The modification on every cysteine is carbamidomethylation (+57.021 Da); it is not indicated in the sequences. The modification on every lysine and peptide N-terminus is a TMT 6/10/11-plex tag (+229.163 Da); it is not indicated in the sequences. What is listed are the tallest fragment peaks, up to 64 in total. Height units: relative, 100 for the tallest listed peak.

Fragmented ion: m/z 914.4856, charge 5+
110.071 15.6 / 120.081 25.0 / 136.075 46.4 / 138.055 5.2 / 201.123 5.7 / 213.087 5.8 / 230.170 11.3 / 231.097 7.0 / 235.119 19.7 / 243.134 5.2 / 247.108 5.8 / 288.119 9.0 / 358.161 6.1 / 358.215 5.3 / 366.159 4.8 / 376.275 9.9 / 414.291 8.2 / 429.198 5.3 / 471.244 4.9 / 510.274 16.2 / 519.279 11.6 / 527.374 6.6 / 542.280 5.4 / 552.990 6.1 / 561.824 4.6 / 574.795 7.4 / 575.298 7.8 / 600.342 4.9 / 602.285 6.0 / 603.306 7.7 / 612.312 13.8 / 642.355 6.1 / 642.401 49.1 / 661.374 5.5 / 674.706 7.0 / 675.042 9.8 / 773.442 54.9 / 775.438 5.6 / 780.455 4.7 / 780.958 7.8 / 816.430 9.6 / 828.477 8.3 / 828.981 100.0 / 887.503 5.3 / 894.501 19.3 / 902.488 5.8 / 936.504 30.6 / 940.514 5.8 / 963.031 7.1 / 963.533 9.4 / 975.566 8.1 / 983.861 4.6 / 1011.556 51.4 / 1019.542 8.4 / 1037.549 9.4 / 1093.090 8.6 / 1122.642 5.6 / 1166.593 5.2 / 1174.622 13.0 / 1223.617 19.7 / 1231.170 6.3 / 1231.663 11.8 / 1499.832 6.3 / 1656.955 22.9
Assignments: {"y1": 376.275, "y10(2+)": 780.455, "y11": 1656.955, "y11(2+)": 828.981, "y11(3+)": 552.990, "y12(2+)": 894.501, "y13(2+)": 963.031, "y13(3+)": 642.355, "y14(2+)": 1011.556, "y14(3+)": 674.706, "y15(2+)": 1093.090, "y16(2+)": 1174.622, "y17(2+)": 1231.170, "y19(3+)": 902.488, "b2": 414.291, "b3": 527.374, "b4": 642.401, "b5": 773.442, "b6": 936.504, "b7": 1037.549, "b8": 1166.593, "b9": 1223.617, "b7-H2O": 1019.542, "internal SL": 201.123, "internal TE-H2O": 213.087, "internal TE": 231.097, "internal PH": 235.119, "internal LE": 243.134, "internal TEG": 288.119, "internal DLE": 358.161, "internal IMI": 358.215, "internal PHM": 366.159, "internal ADLE": 429.198, "internal DLEI": 471.244, "Imm-H": 110.071, "Imm-Y": 136.075, "tag ion": 230.170, "y14(3+) iso1": 675.042, "y10(2+) iso1": 780.958, "y13(2+) iso1": 963.533, "y17(2+) iso1": 1231.663}
First choice: AIIDMYTEGVADLEIMILYYPHMPPEEKEASLAK
Confidence: 0.99
Runners-up: none found
Theoretical neutral mass: 4567.3913 Da
Precursor error: +0.1 ppm
Species: Mus musculus

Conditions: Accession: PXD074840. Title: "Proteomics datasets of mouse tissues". The material is from Mus musculus. Tissue lysis in RIPA, acetone precipitation, trypsin digestion, TMT11plex labelling, ZIC-HILIC glycopeptide enrichment; Vanquish Neo nanoLC, Orbitrap Exploris 240, DDA stepped HCD. The sample: strain: C57BL/6N; sex: male and female mixed in TMT set. The proteins had been digested by trypsin. The mass spectrometer used was Orbitrap Exploris 240, with HCD as the fragmentation method.